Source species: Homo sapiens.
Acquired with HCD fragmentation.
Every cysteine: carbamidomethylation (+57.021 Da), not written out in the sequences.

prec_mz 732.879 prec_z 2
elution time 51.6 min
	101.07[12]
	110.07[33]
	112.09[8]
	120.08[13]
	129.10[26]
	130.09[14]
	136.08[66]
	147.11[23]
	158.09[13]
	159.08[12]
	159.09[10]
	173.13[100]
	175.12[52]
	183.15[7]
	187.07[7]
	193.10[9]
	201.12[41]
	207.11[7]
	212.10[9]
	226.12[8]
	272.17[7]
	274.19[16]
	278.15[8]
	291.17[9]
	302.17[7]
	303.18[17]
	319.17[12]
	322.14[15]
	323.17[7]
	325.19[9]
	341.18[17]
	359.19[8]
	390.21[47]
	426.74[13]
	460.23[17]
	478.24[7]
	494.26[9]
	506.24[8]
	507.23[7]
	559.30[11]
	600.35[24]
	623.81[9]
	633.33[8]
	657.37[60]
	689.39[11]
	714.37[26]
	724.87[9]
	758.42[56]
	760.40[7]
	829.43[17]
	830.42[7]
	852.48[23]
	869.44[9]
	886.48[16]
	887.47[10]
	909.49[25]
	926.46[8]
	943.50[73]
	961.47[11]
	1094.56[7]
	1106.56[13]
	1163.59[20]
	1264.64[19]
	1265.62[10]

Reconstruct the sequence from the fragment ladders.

In neutral form, the 2+ precursor at m/z 732.879 has a mass of 1463.743 Da.

y series | from C-terminus | start H2O + H+ (19.018):
y1 175.12: +156.10 = R
y2 303.18: +128.06 = Q
y3 390.21: +87.03 = S
y5 600.35: +210.14 = maybe L/I + P; order not shown
y6 657.37: +57.02 = G
y7 758.42: +101.05 = T
y8 886.48: +128.06 = Q
y9 943.50: +57.02 = G
y10 1106.56: +163.06 = Y
y11 1163.59: +57.03 = G
y12 1264.64: +101.05 = T
Step from the final y ion to the whole peptide (MH+): 200.11 = maybe L/I + S, or T + V; order not shown

The b ions, taken from the N-terminus, build up from a proton (1.007):
b2 201.12: +200.11 = maybe L/I + S, or T + V; order not shown
b3 302.17: +101.05 = T
b4 359.19: +57.02 = G

Putting the steps together: {200.11}TGYGQTG{210.14}SQR. This is not a full sequence.

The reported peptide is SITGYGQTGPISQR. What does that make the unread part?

- SI: calculated 200.116, observed 200.11
- PI: calculated 210.137, observed 210.14
The peptide's calculated mass is 1463.737 Da.

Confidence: very strong
Interpreted peaks: a2 173.13; y9 943.50; imm(Y) 136.08; y6 657.37; y7 758.42; y1 175.12; y3 390.21; b2 201.12; y5 600.35; y11 1163.59; y12 1264.64; b4-18 341.18; y2 303.18; y8 886.48; internal-TGY 322.14; y10 1106.56; y1-17 158.09; internal-TG 159.08; imm(Q) 101.07; y12-18^2 623.81; y8-17 869.44; b4 359.19; imm(R-17) 112.09; b3 302.17